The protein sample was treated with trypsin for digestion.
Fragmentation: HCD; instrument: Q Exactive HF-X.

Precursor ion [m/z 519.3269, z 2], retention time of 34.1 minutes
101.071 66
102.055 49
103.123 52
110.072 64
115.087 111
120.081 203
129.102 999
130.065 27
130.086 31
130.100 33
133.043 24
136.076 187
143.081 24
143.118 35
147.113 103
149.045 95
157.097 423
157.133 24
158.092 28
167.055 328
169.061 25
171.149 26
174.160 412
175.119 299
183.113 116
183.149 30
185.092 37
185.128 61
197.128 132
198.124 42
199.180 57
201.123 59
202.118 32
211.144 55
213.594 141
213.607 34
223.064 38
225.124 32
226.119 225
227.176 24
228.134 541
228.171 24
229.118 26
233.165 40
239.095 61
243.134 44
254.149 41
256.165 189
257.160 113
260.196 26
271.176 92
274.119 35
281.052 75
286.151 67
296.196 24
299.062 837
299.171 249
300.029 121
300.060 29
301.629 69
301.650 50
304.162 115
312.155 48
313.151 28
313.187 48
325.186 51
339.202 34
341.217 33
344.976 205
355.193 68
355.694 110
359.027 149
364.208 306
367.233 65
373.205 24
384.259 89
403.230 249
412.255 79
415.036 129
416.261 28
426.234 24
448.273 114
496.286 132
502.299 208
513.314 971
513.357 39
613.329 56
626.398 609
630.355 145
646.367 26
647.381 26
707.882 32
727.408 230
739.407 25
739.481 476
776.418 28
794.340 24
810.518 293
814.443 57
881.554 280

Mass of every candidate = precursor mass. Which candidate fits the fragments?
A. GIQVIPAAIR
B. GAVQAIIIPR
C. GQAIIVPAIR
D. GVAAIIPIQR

Candidate D. Matched b and y fragment ions: 3 for A, 3 for B, 1 for C and 11 for D.

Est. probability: 99%
Labelled peaks:
101.07 imm(Q)
115.09 int AA-CO
129.10 a2
143.08 int AA
157.10 b2
157.13 int AI-CO
158.09 y1-NH3
175.12 y1
183.15 int IP-CO
185.13 int AI
199.18 int II-CO
211.14 int IP
227.18 int II
228.13 b3
256.17 int AAI
271.18 a4
286.15 y2-NH3
299.17 b4
339.20 int PIQ
384.26 a5
412.26 b5
416.26 y3
496.29 y4-NH3
513.31 y4
626.40 y5
739.48 y6
810.52 y7
881.55 y8